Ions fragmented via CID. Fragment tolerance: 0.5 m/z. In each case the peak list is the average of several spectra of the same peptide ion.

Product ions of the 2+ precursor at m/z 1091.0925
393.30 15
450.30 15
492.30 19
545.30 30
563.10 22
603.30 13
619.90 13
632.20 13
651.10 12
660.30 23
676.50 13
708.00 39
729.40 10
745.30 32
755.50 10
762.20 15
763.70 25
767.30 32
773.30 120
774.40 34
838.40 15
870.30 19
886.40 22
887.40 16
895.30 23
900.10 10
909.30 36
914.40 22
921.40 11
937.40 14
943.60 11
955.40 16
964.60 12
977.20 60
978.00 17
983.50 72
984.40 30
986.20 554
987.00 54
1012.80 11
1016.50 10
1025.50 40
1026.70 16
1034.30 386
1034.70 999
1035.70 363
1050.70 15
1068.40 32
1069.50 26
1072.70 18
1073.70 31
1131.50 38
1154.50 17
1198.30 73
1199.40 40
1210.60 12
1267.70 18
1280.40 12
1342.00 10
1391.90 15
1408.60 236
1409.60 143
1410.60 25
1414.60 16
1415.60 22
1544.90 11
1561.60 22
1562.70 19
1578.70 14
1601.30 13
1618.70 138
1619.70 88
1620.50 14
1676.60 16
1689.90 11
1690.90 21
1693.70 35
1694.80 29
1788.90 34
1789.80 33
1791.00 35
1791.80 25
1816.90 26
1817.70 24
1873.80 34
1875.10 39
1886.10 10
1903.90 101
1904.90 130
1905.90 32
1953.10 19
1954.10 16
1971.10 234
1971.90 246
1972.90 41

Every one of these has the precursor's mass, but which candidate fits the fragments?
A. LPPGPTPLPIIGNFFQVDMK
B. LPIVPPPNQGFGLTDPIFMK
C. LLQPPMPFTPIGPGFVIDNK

Candidate A.

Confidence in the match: secure, 99%
Peak annotations:
y19 2+: 1034.70
y18 2+: 986.20
y18 isotope: 1971.90
y12: 1408.60
y18: 1971.10
y12 isotope: 1409.60
y14: 1618.70
b18 isotope: 1904.90
b8: 773.30
b18: 1903.90
y14 isotope: 1619.70
b10: 983.50
y19-H2O 2+: 1025.50
b17: 1788.90
b8 isotope: 774.40
y17: 1873.80
b17 isotope: 1789.80
a8: 745.30
y9-NH3: 1068.40
y6: 767.30
b6-H2O: 545.30
b10 isotope: 984.40
y16: 1816.90
y9-NH3 isotope: 1069.50
b7: 660.30
b6: 563.10
y7: 914.40